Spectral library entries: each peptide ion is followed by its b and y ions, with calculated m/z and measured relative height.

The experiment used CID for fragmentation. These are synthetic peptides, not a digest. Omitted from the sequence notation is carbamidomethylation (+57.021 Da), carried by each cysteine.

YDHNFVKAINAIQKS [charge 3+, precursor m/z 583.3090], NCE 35
234.145 (1224) (y2)
279.098 (408) (b2)
362.203 (612) (y3)
387.229 (204) (y7^2)
416.156 (1429) (b3)
422.748 (204) (y8^2)
452.719 (1020) (b7^2)
475.287 (1224) (y4)
486.795 (1633) (y9^2)
488.238 (2244) (b8^2)
536.330 (1837) (y10^2)
544.780 (2857) (b9^2)
546.325 (2244) (y5)
601.801 (816) (b10^2)
609.864 (1429) (y11^2)
637.320 (2653) (b11^2)
660.367 (4285) (y6)
666.885 (4489) (y12^2)
677.268 (1633) (b5)
693.862 (3470) (b12^2)
735.415 (5919) (y13^2)
757.891 (9999) (b13^2)
773.452 (2653) (y7)
776.336 (4489) (b6)
792.928 (1837) (y14^2)
821.939 (816) (b14^2)
844.489 (2449) (y8)
904.431 (1020) (b7)
972.584 (612) (y9)
975.468 (612) (b8)
1088.552 (612) (b9)

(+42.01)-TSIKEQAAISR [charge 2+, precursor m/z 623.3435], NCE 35
231.098 (100) (b2)
259.158 (100) (y5^2)
262.151 (800) (y2)
323.188 (200) (y6^2)
344.182 (500) (b3)
375.235 (700) (y3)
387.709 (100) (y7^2)
436.230 (100) (b8^2)
446.272 (1300) (y4)
451.756 (3000) (y8^2)
472.277 (200) (b4)
492.772 (200) (b9^2)
508.298 (900) (y9^2)
517.309 (1999) (y5)
536.288 (400) (b10^2)
551.814 (3100) (y10^2)
601.319 (4099) (b5)
645.368 (3601) (y6)
729.378 (600) (b6)
774.410 (9999) (y7)
800.415 (300) (b7)
871.452 (300) (b8)
902.505 (7597) (y8)
984.536 (300) (b9)
1015.589 (200) (y9)
1071.568 (200) (b10)
1102.621 (100) (y10)

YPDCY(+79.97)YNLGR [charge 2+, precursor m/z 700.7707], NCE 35
232.140 (500) (y2)
261.123 (200) (b2)
345.224 (500) (y3)
376.150 (500) (b3)
459.267 (700) (y4)
513.199 (400) (y7^2)
536.181 (200) (b4)
570.713 (900) (y8^2)
619.239 (9999) (y9^2)
622.331 (1200) (y5)
779.211 (500) (b5)
865.360 (1300) (y6)
942.274 (200) (b6)
1025.391 (1400) (y7)
1056.317 (200) (b7)
1140.418 (2199) (y8)
1169.401 (200) (b8)
1226.422 (100) (b9)
1237.471 (200) (y9)

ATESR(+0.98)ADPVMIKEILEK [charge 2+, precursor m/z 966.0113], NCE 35
389.167 (700) (b4)
464.722 (100) (b9^2)
546.252 (200) (b5)
600.357 (300) (y10^2)
617.289 (300) (b6)
631.366 (500) (y5)
693.389 (300) (y12^2)
715.353 (1000) (b13^2)
732.316 (1200) (b7)
759.461 (900) (y6)
771.895 (100) (b14^2)
815.448 (700) (y14^2)
828.437 (200) (b15^2)
872.545 (400) (y7)
879.969 (600) (y15^2)
892.959 (200) (b16^2)
928.437 (400) (b9)
930.493 (800) (y16^2)
1003.586 (900) (y8)
1102.654 (200) (y9)
1172.562 (100) (b11)
1199.707 (9999) (y10)
1314.734 (2300) (y11)
1385.771 (5097) (y12)
1429.699 (200) (b13)
1542.783 (300) (b14)
1655.867 (500) (b15)
1784.910 (200) (b16)

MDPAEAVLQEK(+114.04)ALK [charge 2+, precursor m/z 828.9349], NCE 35
260.197 (100) (y2)
331.234 (500) (y3)
415.165 (200) (b4)
544.207 (700) (b5)
573.372 (1100) (y4)
615.244 (1100) (b6)
621.856 (200) (y10^2)
657.375 (200) (y11^2)
699.340 (100) (b12^2)
702.414 (1400) (y5)
705.901 (9999) (y12^2)
714.313 (2199) (b7)
755.882 (300) (b13^2)
763.415 (500) (y13^2)
943.557 (3401) (y7)
955.455 (600) (b9)
1042.625 (1600) (y8)
1084.498 (500) (b10)
1113.663 (1700) (y9)
1242.705 (600) (y10)
1313.742 (100) (y11)
1326.636 (400) (b11)
1397.673 (300) (b12)
1410.795 (200) (y12)
1510.757 (700) (b13)

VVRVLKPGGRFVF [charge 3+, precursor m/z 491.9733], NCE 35
166.086 (600) (y1)
348.250 (300) (b6^2)
355.245 (200) (b3)
390.214 (9999) (y7^2)
396.776 (900) (b7^2)
453.798 (200) (b9^2)
454.314 (500) (b4)
531.848 (100) (b10^2)
560.337 (100) (y10^2)
567.398 (2099) (b5)
568.324 (800) (y4)
605.383 (100) (b11^2)
625.346 (300) (y5)
638.388 (300) (y11^2)
654.917 (2500) (b12^2)
682.367 (1400) (y6)
687.922 (100) (y12^2)
695.493 (5000) (b6)
779.420 (2800) (y7)

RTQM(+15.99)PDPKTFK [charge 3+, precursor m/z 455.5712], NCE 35
147.113 (100) (y1)
258.156 (200) (b2)
267.129 (300) (b4^2)
294.181 (100) (y2)
310.692 (9999) (y5^2)
386.215 (700) (b3)
395.229 (500) (y3)
416.732 (500) (y7^2)
523.324 (300) (y4)
533.250 (1200) (b4)
609.800 (300) (b10^2)
620.377 (1000) (y5)
745.330 (4099) (b6)
832.456 (300) (y7)

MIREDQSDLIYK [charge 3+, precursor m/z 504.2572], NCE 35
201.120 (154) (b3^2)
245.132 (769) (b2)
310.176 (1230) (y2)
323.155 (1077) (b5^2)
369.705 (1077) (y6^2)
387.184 (2461) (b6^2)
401.233 (923) (b3)
423.260 (2768) (y3)
430.700 (5844) (b7^2)
433.735 (615) (y7^2)
488.214 (7231) (b8^2)
530.276 (461) (b4)
536.344 (1999) (y4)
544.756 (923) (b9^2)
601.298 (769) (b10^2)
633.820 (6767) (y10^2)
645.302 (1230) (b5)
651.371 (2768) (y5)
682.829 (2153) (b11^2)
690.362 (9999) (y11^2)
738.403 (5078) (y6)
773.361 (615) (b6)
866.462 (461) (y7)
975.420 (308) (b8)
1088.504 (154) (b9)

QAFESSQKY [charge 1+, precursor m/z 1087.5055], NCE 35
310.176 (100) (y2)
347.171 (200) (b3)
438.235 (700) (y3)
476.214 (300) (b4)
525.267 (1000) (y4)
563.246 (400) (b5)
612.299 (3601) (y5)
650.278 (1200) (b6)
741.341 (1999) (y6)
778.337 (5497) (b7)
888.410 (9701) (y7)
906.432 (9999) (b8)
959.447 (500) (y8)

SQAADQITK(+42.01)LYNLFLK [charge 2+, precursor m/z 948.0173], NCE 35
287.135 (400) (b3)
358.172 (300) (b4)
407.265 (2400) (y3)
473.199 (1000) (b5)
493.251 (100) (b9^2)
520.349 (1200) (y4)
540.826 (100) (y8^2)
549.793 (200) (b10^2)
601.258 (700) (b6)
631.325 (200) (b11^2)
634.392 (4299) (y5)
688.346 (300) (b12^2)
711.921 (300) (y11^2)
714.342 (3100) (b7)
744.888 (2600) (b13^2)
769.435 (200) (y12^2)
797.456 (9301) (y6)
804.953 (600) (y13^2)
815.389 (1200) (b8)
818.422 (1000) (b14^2)
840.472 (1200) (y14^2)
874.965 (700) (b15^2)
904.501 (600) (y15^2)
910.540 (6298) (y7)
985.495 (2199) (b9)
1080.645 (4599) (y8)
1098.579 (3401) (b10)
1181.693 (9999) (y9)
1261.642 (2700) (b11)
1294.777 (2500) (y10)
1375.685 (600) (b12)
1422.836 (1800) (y11)
1488.769 (2099) (b13)
1537.862 (1600) (y12)
1608.900 (700) (y13)
1635.838 (900) (b14)
1679.937 (600) (y14)
1748.922 (500) (b15)

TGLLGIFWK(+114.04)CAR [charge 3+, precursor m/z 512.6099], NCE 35
159.076 (500) (b2)
175.119 (200) (y1)
246.156 (200) (y2)
272.160 (1899) (b3)
324.666 (600) (y4^2)
385.245 (800) (b4)
406.187 (1300) (y3)
417.706 (1400) (y5^2)
442.266 (300) (b5)
491.240 (4499) (y6^2)
547.782 (700) (y7^2)
555.350 (500) (b6)
565.821 (300) (b9^2)
576.293 (5898) (y8^2)
632.835 (9999) (y9^2)
645.837 (200) (b10^2)
648.325 (900) (y4)
689.377 (5297) (y10^2)
702.419 (300) (b7)
717.887 (1300) (y11^2)
834.404 (400) (y5)
888.498 (100) (b8)
981.472 (300) (y6)

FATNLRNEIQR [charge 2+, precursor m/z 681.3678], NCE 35
219.113 (588) (b2)
303.178 (882) (y2)
320.160 (294) (b3)
408.228 (294) (y6^2)
409.219 (147) (b7^2)
416.262 (5585) (y3)
434.203 (441) (b4)
464.770 (1323) (y7^2)
473.741 (147) (b8^2)
521.791 (588) (y8^2)
530.283 (588) (b9^2)
545.304 (1323) (y4)
547.287 (735) (b5)
572.315 (1177) (y9^2)
594.312 (294) (b10^2)
607.834 (882) (y10^2)
659.347 (9999) (y5)
703.389 (1471) (b6)
815.448 (147) (y6)
817.432 (882) (b7)
928.532 (294) (y7)
946.474 (7646) (b8)
1042.575 (735) (y8)
1059.558 (3530) (b9)
1143.623 (294) (y9)
1187.617 (5292) (b10)
1214.660 (147) (y10)